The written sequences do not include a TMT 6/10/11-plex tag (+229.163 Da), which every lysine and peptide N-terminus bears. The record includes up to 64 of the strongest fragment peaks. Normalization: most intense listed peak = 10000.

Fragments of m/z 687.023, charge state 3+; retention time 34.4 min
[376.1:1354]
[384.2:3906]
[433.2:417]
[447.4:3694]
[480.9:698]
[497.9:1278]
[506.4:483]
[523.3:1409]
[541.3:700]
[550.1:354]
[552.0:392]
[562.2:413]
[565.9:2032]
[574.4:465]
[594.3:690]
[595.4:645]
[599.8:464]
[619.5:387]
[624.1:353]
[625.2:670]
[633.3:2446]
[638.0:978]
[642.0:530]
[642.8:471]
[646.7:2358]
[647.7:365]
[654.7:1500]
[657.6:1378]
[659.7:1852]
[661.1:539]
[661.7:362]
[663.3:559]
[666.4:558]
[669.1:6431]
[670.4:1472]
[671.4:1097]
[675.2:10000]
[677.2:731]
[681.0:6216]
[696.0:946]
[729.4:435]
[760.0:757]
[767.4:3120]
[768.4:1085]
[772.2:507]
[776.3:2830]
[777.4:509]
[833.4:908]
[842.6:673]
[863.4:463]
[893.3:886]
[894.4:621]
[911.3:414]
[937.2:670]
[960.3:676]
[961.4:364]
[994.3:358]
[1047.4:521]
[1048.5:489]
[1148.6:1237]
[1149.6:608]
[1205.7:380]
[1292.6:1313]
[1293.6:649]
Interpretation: VQMTSPSSTGSPM[Oxidation]FK, probability 99%
Theoretical neutral mass: 2058.0531 Da | Share of listed intensity explained: 45% | Cleavages seen: 8 of 14 | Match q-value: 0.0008 | Protein match: Nuclear pore complex protein Nup153 (NUP153, P49790) | Taxon: Homo sapiens | Measured neutral mass: 2058.047 Da
Assigned peaks: 376.1 y1; 384.2 y4^2; 480.9 b7^2; 497.9 y7-18^2; 523.3 y2; 565.9 b9-18^2; 633.3 y10-18^2; 638.0 b11-18^2; 646.7 b11^2; 670.4 y3; 681.0 p-18^3; 767.4 y4; 768.4 y4 M+1; 776.3 b5; 777.4 b5 M+1; 833.4 b14-18^2; 1148.6 b9; 1149.6 b9 M+1; 1205.7 b10; 1292.6 b11; 1293.6 b11 M+1

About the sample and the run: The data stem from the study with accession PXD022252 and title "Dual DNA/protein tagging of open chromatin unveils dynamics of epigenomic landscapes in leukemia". The sample comes from Homo sapiens. Experimental condition: material: nuclear lysate; extract: streptavidin enrichment of biotin-tagged chromatin proteins. The peptides come from proteins digested with trypsin. Mass spectrometer: LTQ Orbitrap. Fragmentation method: CID. MS2 resolution: low (0.5 m/z tolerance).